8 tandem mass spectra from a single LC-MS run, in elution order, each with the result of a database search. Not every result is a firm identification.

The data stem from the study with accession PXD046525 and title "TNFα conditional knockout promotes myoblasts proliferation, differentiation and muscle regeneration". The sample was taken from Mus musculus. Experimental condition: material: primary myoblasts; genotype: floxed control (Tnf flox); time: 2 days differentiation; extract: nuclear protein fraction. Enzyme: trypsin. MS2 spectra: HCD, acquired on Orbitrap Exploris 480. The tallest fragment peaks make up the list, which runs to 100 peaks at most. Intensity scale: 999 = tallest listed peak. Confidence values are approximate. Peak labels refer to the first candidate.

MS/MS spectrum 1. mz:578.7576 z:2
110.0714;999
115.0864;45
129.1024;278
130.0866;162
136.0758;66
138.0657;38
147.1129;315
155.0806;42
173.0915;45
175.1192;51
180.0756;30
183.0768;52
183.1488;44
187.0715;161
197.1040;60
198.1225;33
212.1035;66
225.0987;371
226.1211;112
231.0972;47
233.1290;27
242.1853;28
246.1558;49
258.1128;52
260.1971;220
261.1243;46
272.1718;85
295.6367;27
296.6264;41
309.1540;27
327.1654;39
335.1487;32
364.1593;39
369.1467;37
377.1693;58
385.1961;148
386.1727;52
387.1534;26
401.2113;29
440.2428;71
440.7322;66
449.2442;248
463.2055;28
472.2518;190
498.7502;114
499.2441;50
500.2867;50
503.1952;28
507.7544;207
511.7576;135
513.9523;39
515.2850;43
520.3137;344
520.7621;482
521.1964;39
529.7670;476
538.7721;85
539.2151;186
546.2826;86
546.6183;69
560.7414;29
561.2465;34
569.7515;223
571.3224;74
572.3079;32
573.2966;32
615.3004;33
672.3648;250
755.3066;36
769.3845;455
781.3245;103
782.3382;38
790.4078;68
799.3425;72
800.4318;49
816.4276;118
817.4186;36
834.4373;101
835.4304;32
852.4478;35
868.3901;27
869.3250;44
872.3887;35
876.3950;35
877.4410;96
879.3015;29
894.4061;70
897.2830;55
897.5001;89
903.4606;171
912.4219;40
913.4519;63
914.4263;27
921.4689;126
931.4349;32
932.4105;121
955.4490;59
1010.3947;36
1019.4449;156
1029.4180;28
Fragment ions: immonium H 110.07; precursor-H3PO4(2+) 529.77; b2 225.10; y4 520.31; y1 147.11; y1-H2O 129.10; precursor-H2O(2+) 569.75; y2 260.20; y1-NH3 130.09; y9 1019.44; y9-H3PO4 921.47; y8 932.41; y8-H3PO4 834.44; b8-H3PO4 799.34; immonium Y 136.08; a2 197.10; y6-NH3(2+) 386.17; internal PY 261.12; b9-H3PO4 912.42; b9 1010.39; b8-H2O 879.30; y2-H2O 242.19; internal PY-CO 233.13
Sequence: HSGSTS(ph)PYLK (prob. 80%) / HSGST(ph)SPYLK (prob. 10%) / HSGS(ph)TSPYLK (prob. 10%)
Too few site-determining ions to place the modification firmly.
From protein: Serine/arginine repetitive matrix protein 2 (Srrm2, Q8BTI8) | Protein's organism: Mus musculus

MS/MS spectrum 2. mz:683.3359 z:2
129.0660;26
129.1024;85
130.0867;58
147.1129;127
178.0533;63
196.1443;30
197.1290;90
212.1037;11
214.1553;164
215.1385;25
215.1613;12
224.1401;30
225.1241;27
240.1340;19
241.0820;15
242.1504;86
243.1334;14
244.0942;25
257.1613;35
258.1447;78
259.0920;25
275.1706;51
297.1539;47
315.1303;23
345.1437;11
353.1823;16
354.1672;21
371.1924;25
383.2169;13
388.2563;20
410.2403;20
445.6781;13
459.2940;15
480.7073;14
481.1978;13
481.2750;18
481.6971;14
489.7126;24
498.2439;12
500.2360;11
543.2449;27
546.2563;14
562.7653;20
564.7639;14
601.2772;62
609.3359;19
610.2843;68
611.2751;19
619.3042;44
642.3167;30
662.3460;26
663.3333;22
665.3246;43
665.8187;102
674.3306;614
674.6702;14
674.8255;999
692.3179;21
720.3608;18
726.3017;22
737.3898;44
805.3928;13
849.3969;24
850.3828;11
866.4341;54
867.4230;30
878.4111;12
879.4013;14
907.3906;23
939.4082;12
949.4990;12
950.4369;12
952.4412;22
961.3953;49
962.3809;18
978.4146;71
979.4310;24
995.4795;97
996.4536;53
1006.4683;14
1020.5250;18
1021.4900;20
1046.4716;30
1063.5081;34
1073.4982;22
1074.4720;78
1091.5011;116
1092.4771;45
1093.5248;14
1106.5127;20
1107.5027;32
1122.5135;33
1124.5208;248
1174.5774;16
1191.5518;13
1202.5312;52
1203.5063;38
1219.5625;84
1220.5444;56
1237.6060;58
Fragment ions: -
Sequence: unknown

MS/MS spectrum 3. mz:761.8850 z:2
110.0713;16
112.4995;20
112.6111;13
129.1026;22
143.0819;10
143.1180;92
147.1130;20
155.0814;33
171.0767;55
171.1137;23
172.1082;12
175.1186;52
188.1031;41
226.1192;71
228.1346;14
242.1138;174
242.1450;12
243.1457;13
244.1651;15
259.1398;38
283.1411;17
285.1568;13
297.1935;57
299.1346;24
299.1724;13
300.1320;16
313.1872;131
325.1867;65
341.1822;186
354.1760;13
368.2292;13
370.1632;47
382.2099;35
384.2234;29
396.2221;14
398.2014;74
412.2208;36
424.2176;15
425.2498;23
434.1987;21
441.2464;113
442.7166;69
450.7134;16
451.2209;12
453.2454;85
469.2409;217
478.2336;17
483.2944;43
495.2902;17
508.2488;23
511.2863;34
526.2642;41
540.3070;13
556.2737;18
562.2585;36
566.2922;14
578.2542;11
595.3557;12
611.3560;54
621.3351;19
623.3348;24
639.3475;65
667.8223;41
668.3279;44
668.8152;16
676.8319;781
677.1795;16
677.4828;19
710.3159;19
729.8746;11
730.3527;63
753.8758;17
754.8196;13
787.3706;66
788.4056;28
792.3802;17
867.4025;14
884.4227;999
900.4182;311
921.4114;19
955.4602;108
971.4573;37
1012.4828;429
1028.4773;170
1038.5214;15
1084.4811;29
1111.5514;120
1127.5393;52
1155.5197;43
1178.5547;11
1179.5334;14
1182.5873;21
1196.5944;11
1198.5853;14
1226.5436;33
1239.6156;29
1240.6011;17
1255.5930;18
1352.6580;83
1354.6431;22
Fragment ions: y10 884.42; y16(2+) 676.83; y12 1012.48; internal P(ox)GAVGA 469.24; b4 341.18; internal P(ox)GA 242.11; a4 313.19; y13 1111.55; y11 955.46; a2 143.12; y16 1352.66; internal P(ox)GAVG 398.20; internal GAP 226.12; y10(2+) 442.72; y9 787.37; b8 639.35; internal VGAP 325.19; y8 730.35; internal P(ox)G 171.08; a8 611.36; y1 175.12; y16-H2O(2+) isotope 668.33; a6 483.29; y16-H2O(2+) 667.82; y6 562.26; b5 412.22; b6 511.29; internal PG 155.08; a5 384.22; y15 1239.62; b2 171.11; y4 434.20; y14 1182.59; b8-H2O 621.34; y13(2+) 556.27; internal GAPG 283.14; y11(2+) 478.23; y10-NH3 867.40; internal GAV 228.13; internal GAVG 285.16; internal AVGA 299.17; internal P(ox)G-CO 143.08
Sequence: GIP(ox)GAVGAPGPAGASGDR (prob. 75%)

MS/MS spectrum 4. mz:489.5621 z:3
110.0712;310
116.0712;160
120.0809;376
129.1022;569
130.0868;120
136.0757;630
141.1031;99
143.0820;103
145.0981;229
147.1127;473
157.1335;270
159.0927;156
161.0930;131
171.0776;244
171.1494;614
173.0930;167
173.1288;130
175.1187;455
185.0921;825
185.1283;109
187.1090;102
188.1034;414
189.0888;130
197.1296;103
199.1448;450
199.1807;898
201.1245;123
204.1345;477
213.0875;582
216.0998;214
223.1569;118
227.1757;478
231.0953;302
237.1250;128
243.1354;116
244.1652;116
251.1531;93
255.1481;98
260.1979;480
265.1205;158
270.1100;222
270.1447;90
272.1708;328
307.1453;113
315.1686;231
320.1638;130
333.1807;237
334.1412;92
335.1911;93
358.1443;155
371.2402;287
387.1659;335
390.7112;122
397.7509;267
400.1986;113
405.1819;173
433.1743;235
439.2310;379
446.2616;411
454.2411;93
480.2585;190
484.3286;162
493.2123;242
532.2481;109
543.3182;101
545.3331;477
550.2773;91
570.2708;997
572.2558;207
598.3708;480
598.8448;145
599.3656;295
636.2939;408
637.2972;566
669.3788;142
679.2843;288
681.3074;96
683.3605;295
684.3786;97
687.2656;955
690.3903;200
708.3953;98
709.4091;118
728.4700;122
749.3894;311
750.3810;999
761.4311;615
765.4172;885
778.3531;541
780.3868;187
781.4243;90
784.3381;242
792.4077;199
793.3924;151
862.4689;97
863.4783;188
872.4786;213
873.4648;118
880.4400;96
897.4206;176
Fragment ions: y4 570.27; b6 687.27; immonium Y 136.08; y1 175.12; y3 439.23; y5 683.36; b7 784.34; y5-H2O(2+) 333.18; b5 572.26; b8 897.42; y6(2+) 390.71; b3 400.20
Sequence: RQN(deam)GDDPLMTYR (prob. 98%)
From protein: Prelamin-A/C (Lmna, P48678) | Protein's organism: Mus musculus | Residues the ladder does not order: R1-N3, G4-D5, T10-Y11

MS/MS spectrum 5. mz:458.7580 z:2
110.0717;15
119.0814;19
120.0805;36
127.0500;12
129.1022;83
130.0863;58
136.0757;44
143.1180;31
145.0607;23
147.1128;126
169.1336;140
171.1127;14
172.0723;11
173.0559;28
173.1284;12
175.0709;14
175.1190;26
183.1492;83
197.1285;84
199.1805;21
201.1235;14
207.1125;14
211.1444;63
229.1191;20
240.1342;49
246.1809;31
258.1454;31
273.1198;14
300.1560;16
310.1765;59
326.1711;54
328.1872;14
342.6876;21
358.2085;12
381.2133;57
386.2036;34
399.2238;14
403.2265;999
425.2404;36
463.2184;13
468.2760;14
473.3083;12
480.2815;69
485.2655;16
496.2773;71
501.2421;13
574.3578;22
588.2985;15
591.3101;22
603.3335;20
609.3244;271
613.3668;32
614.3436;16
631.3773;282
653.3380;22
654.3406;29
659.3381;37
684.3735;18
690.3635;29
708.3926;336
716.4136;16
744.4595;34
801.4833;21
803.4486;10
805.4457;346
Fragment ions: y6 631.38; y1 147.11; y1-H2O 129.10; y1-NH3 130.09; y7 744.46; y6-H2O 613.37; a3 258.15; y2 246.18; b2 173.06; a2 145.06; y5 574.36; y8 801.48; y4 473.31
Sequence: N(deam)GIGTNLVK (prob. 99%)
From protein: N-alpha-acetyltransferase 30 (Naa30, Q8CES0) | Protein's organism: Mus musculus | Residues the ladder does not order: N6-L7

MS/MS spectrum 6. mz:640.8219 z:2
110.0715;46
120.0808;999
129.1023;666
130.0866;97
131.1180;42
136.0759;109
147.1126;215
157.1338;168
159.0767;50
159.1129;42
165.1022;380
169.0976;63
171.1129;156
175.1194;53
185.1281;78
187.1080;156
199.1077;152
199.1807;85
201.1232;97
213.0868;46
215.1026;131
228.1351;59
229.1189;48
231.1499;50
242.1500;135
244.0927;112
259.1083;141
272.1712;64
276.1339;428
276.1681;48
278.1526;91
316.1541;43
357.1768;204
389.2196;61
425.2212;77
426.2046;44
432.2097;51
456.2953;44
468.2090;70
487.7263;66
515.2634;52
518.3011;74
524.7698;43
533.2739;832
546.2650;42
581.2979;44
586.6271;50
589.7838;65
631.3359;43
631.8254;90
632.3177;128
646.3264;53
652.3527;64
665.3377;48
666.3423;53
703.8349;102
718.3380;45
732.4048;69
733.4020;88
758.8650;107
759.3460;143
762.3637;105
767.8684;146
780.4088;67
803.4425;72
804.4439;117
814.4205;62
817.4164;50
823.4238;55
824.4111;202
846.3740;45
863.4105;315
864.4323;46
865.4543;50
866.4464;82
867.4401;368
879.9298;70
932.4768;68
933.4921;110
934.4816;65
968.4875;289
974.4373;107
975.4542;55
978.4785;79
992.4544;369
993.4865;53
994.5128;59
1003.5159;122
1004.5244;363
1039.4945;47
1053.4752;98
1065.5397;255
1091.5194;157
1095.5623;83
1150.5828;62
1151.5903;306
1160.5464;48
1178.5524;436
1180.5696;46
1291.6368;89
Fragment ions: immonium F 120.08; y9(2+) 533.27; y1-H2O 129.10; y7 867.44; y8 968.49; y9 1065.54; y1 147.11; a2 187.11; b2 215.10; y1-NH3 130.09; y2 278.15; y3 425.22; y6 780.41; y5 652.35; y10 1180.57
Sequence: VDPTSQNLFMK picked at isotope +1 (prob. 99%)
From protein: SH3 and PX domain-containing protein 2B (Sh3pxd2b, A2AAY5) | Protein's organism: Mus musculus | Residues the ladder does not order: N7-L8

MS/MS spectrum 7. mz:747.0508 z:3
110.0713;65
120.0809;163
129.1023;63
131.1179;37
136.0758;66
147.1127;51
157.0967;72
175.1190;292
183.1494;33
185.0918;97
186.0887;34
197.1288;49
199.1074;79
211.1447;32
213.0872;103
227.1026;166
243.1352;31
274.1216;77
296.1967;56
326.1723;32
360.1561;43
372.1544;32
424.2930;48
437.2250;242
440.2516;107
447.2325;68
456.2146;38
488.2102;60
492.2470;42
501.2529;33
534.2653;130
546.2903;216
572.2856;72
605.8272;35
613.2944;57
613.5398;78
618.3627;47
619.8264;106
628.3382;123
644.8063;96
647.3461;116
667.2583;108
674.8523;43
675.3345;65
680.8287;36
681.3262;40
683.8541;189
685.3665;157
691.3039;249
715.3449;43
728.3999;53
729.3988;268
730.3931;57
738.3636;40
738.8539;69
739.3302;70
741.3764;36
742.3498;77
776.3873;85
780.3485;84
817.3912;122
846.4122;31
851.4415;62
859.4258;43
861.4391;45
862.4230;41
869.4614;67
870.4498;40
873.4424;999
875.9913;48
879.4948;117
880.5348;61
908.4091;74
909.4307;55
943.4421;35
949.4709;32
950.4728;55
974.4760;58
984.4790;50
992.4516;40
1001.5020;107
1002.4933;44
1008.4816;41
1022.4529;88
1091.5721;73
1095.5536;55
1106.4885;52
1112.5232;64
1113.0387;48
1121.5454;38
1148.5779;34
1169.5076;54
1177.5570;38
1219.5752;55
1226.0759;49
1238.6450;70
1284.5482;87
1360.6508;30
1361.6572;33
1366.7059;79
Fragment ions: -
Sequence: no peptide assigned

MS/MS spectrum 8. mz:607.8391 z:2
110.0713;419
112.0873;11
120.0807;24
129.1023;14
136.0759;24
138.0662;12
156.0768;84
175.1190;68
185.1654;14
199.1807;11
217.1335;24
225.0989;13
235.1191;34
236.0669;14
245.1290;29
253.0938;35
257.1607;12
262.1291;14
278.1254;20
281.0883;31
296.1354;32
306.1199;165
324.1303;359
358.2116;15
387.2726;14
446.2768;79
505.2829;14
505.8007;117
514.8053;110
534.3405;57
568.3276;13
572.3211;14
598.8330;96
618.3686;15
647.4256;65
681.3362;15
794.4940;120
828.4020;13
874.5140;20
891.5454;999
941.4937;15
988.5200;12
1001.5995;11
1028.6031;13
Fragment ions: y7 891.55; immonium H 110.07; b3 324.13; b3-H2O 306.12; y6 794.49; y8(2+) 514.81; precursor-H2O(2+) 598.83; y7(2+) 446.28; y1 175.12; y5 647.43; y4 534.34; internal DH 253.09; internal HP 235.12; a3 296.14; internal PF 245.13; immonium F 120.08; internal PF-CO 217.13; y7-NH3 874.51; internal PFI 358.21; b6 681.34; b8 941.49; internal PFIFL 618.37; y3 387.27; y9(2+) 572.32; internal PFIF 505.28; y8 1028.60; internal DH-CO 225.10; b7 828.40; y2-NH3 257.16; immonium R-NH3 112.09
Sequence: ADHPFIFLVR (prob. 99%)
From protein: Serpin H1 (Serpinh1, P19324) | Protein's organism: Mus musculus | Residues the ladder does not order: none